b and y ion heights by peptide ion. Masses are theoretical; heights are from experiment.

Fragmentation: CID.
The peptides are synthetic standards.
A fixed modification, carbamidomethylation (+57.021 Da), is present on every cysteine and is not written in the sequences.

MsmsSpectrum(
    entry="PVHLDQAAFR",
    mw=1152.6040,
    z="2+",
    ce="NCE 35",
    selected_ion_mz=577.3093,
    peaks=[(197.1284,1,"b(2)"),(322.1874,3,"y(2)"),(334.1874,9,"b(3)"),(393.2245,5,"y(3)"),(410.7192,1,"y(7)^2+"),(447.2714,6,"b(4)"),(464.2616,5,"y(4)"),(479.2487,100,"y(8)^2+"),(490.2534,2,"b(9)^2+"),(528.7829,10,"y(9)^2+"),(562.2984,13,"b(5)"),(592.3202,11,"y(5)"),(690.3569,2,"b(6)"),(707.3471,23,"y(6)"),(761.3940,3,"b(7)"),(820.4312,22,"y(7)"),(832.4312,2,"b(8)"),(957.4901,12,"y(8)"),(979.4996,3,"b(9)")]
)

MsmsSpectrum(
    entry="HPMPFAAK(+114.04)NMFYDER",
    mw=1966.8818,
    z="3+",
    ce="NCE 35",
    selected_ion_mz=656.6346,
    peaks=[(235.1190,23,"b(2)"),(291.6295,4,"y(4)^2+"),(304.1616,75,"y(2)"),(305.6440,9,"b(5)^2+"),(341.1625,6,"b(6)^2+"),(365.1638,5,"y(5)^2+"),(366.1594,10,"b(3)"),(376.6811,4,"b(7)^2+"),(419.1885,19,"y(3)"),(430.6840,9,"y(6)^2+"),(463.2122,3,"b(4)"),(487.7055,7,"y(7)^2+"),(497.7500,18,"b(8)^2+"),(554.7715,19,"b(9)^2+"),(582.2518,68,"y(4)"),(608.7744,36,"y(8)^2+"),(610.2806,17,"b(5)"),(620.2917,32,"b(10)^2+"),(644.2930,66,"y(9)^2+"),(679.8115,9,"y(10)^2+"),(681.3177,18,"b(6)"),(693.8259,8,"b(11)^2+"),(729.3203,100,"y(5)"),(752.3549,56,"b(7)"),(753.3457,19,"y(11)^2+"),(775.3576,12,"b(12)^2+"),(801.8721,37,"y(12)^2+"),(832.8710,80,"b(13)^2+"),(860.3607,51,"y(6)"),(867.3923,44,"y(13)^2+"),(897.3923,14,"b(14)^2+"),(915.9188,79,"y(14)^2+"),(974.4036,49,"y(7)"),(994.4927,11,"b(8)"),(1108.5356,10,"b(9)"),(1216.5415,2,"y(8)")]
)

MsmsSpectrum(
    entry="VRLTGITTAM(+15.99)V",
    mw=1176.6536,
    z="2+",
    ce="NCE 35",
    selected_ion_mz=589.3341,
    peaks=[(256.1768,1,"b(2)"),(265.1216,15,"y(2)"),(336.1588,5,"y(3)"),(369.2609,2,"b(3)"),(371.2345,1,"b(7)^2+"),(437.2065,7,"y(4)"),(457.2769,9,"b(9)^2+"),(470.3085,7,"b(4)"),(527.3300,4,"b(5)"),(530.7946,100,"b(10)^2+"),(538.2542,30,"y(5)"),(539.7999,11,"y(10)^2+"),(640.4141,43,"b(6)"),(651.3382,3,"y(6)"),(708.3597,3,"y(7)"),(741.4617,15,"b(7)"),(809.4073,2,"y(8)"),(842.5094,12,"b(8)"),(913.5466,32,"b(9)"),(922.4914,3,"y(9)"),(1060.5819,3,"b(10)")]
)

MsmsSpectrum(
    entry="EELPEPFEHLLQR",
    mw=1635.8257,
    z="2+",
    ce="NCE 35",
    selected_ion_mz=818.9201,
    peaks=[(259.0925,1,"b(2)"),(303.1775,1,"y(2)"),(372.1765,3,"b(3)"),(416.2616,6,"y(3)"),(520.2878,39,"y(8)^2+"),(529.3456,6,"y(4)"),(584.8091,1,"y(9)^2+"),(598.2719,3,"b(5)"),(633.3355,100,"y(10)^2+"),(666.4045,13,"y(5)"),(667.8350,4,"b(11)^2+"),(689.8775,57,"y(11)^2+"),(754.3988,6,"y(12)^2+"),(795.4471,7,"y(6)"),(942.5156,3,"y(7)"),(971.4357,1,"b(8)"),(1039.5684,55,"y(8)"),(1108.4945,1,"b(9)"),(1168.6110,4,"y(9)"),(1221.5786,3,"b(10)"),(1265.6637,25,"y(10)"),(1334.6627,3,"b(11)"),(1462.7213,3,"b(12)")]
)

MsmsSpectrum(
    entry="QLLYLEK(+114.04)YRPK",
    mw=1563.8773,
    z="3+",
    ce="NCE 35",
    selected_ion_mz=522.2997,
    peaks=[(242.1499,2,"b(2)"),(244.1656,7,"y(2)"),(355.2340,2,"b(3)"),(400.2667,6,"y(3)"),(403.2376,33,"y(5)^2+"),(467.7589,22,"y(6)^2+"),(501.7846,14,"b(7)^2+"),(524.3009,17,"y(7)^2+"),(563.3300,16,"y(4)"),(605.8326,100,"y(8)^2+"),(631.3813,1,"b(5)"),(661.3668,1,"b(9)^2+"),(662.3746,45,"y(9)^2+"),(709.8932,8,"b(10)^2+"),(718.9166,2,"y(10)^2+"),(760.4240,1,"b(6)"),(805.4679,6,"y(5)"),(934.5105,2,"y(6)")]
)

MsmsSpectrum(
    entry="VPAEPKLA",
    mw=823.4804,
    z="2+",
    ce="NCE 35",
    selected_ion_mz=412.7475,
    peaks=[(197.1284,5,"b(2)"),(203.1390,3,"y(2)"),(363.2133,100,"y(7)^2+"),(368.2236,6,"b(7)^2+"),(397.2082,5,"b(4)"),(428.2867,9,"y(4)"),(557.3293,2,"y(5)"),(622.3559,5,"b(6)"),(628.3665,17,"y(6)"),(725.4192,5,"y(7)")]
)

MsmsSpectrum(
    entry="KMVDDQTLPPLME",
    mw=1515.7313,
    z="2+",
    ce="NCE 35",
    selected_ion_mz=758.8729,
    peaks=[(279.1009,2,"y(2)"),(489.2377,2,"y(4)"),(586.2905,100,"y(5)"),(619.8261,4,"b(11)^2+"),(685.3464,14,"b(12)^2+"),(699.3746,2,"y(6)"),(818.3713,2,"b(7)"),(931.4553,98,"b(8)"),(1028.5081,2,"b(9)"),(1238.6449,7,"b(11)")]
)

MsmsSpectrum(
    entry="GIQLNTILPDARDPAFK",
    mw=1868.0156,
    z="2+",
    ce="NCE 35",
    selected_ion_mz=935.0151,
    peaks=[(294.1812,4,"y(2)"),(299.1714,2,"b(3)"),(365.2183,1,"y(3)"),(412.2554,2,"b(4)"),(462.2711,55,"y(4)"),(508.7616,2,"y(9)^2+"),(526.2984,3,"b(5)"),(565.3036,1,"y(10)^2+"),(577.2980,3,"y(5)"),(621.8457,1,"y(11)^2+"),(627.3461,3,"b(6)"),(704.3832,2,"b(13)^2+"),(729.3910,4,"y(13)^2+"),(733.3992,4,"y(6)"),(740.4301,7,"b(7)"),(752.9095,2,"b(14)^2+"),(785.9330,10,"y(14)^2+"),(788.4281,2,"b(15)^2+"),(804.4363,53,"y(7)"),(849.9623,8,"y(15)^2+"),(853.5142,12,"b(8)"),(861.9623,2,"b(16)^2+"),(906.5043,4,"y(16)^2+"),(919.4632,3,"y(8)"),(1016.5160,76,"y(9)"),(1065.5939,2,"b(10)"),(1129.6000,43,"y(10)"),(1242.6841,16,"y(11)"),(1292.7321,4,"b(12)"),(1343.7318,10,"y(12)"),(1407.7590,100,"b(13)"),(1457.7747,8,"y(13)"),(1570.8588,2,"y(14)"),(1575.8489,5,"b(15)"),(1722.9174,3,"b(16)")]
)

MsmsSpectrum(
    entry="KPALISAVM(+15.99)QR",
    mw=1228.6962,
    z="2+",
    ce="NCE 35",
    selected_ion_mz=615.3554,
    peaks=[(226.1550,14,"b(2)"),(262.1837,7,"b(5)^2+"),(297.1921,3,"b(3)"),(303.1775,3,"y(2)"),(410.2762,21,"b(4)"),(450.2129,10,"y(3)"),(523.3602,45,"b(5)"),(549.2814,17,"y(4)"),(551.3079,69,"y(10)^2+"),(610.3923,3,"b(6)"),(620.3185,10,"y(5)"),(681.4294,10,"b(7)"),(707.3505,100,"y(6)"),(780.4978,7,"b(8)"),(820.4346,55,"y(7)"),(927.5332,3,"b(9)"),(933.5186,34,"y(8)"),(1004.5557,38,"y(9)"),(1055.5918,7,"b(10)"),(1101.6085,38,"y(10)")]
)

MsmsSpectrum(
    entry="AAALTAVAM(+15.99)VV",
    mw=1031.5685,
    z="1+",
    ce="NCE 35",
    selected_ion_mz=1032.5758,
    peaks=[(499.2875,3,"b(6)"),(534.2956,2,"y(5)"),(598.3559,8,"b(7)"),(669.3930,8,"b(8)"),(706.3804,1,"y(7)"),(816.4284,26,"b(9)"),(819.4645,2,"y(8)"),(890.5016,2,"y(9)"),(915.4968,100,"b(10)"),(961.5387,1,"y(10)")]
)

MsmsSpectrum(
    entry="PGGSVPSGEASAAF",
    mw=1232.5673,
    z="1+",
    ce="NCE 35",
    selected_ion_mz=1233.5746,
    peaks=[(395.1925,2,"y(4)"),(398.2034,3,"b(5)"),(466.2296,1,"y(5)"),(495.2562,2,"b(6)"),(582.2882,11,"b(7)"),(639.3097,3,"b(8)"),(652.2937,1,"y(7)"),(768.3522,13,"b(9)"),(836.3785,100,"y(9)"),(839.3893,17,"b(10)"),(926.4214,8,"b(11)"),(935.4469,10,"y(10)"),(997.4585,20,"b(12)"),(1022.4789,3,"y(11)"),(1068.4956,36,"b(13)"),(1079.5004,5,"y(12)"),(1136.5219,2,"y(13)")]
)

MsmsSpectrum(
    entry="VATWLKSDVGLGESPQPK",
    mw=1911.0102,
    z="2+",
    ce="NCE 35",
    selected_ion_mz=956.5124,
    peaks=[(372.2242,1,"y(3)"),(458.2398,3,"b(4)"),(469.2769,16,"y(4)"),(500.7767,2,"b(9)^2+"),(529.2875,1,"b(10)^2+"),(556.3090,29,"y(5)"),(571.3239,14,"b(5)"),(585.8295,2,"b(11)^2+"),(607.3066,2,"y(12)^2+"),(614.3402,1,"b(12)^2+"),(671.3541,9,"y(13)^2+"),(678.8615,1,"b(13)^2+"),(685.3515,7,"y(6)"),(699.4188,6,"b(6)"),(722.3776,5,"b(14)^2+"),(727.8961,9,"y(14)^2+"),(742.3730,37,"y(7)"),(770.9039,13,"b(15)^2+"),(786.4509,19,"b(7)"),(820.9358,13,"y(15)^2+"),(834.9332,10,"b(16)^2+"),(855.4570,16,"y(8)"),(871.4596,33,"y(16)^2+"),(883.4596,12,"b(17)^2+"),(901.4778,29,"b(8)"),(906.9781,10,"y(17)^2+"),(912.4785,74,"y(9)"),(1000.5462,27,"b(9)"),(1011.5469,42,"y(10)"),(1057.5676,6,"b(10)"),(1126.5739,28,"y(11)"),(1170.6517,20,"b(11)"),(1213.6060,100,"y(12)"),(1227.6732,3,"b(12)"),(1341.7009,55,"y(13)"),(1356.7158,21,"b(13)"),(1443.7478,14,"b(14)"),(1454.7849,17,"y(14)"),(1540.8005,2,"b(15)"),(1640.8643,2,"y(15)"),(1668.8591,17,"b(16)")]
)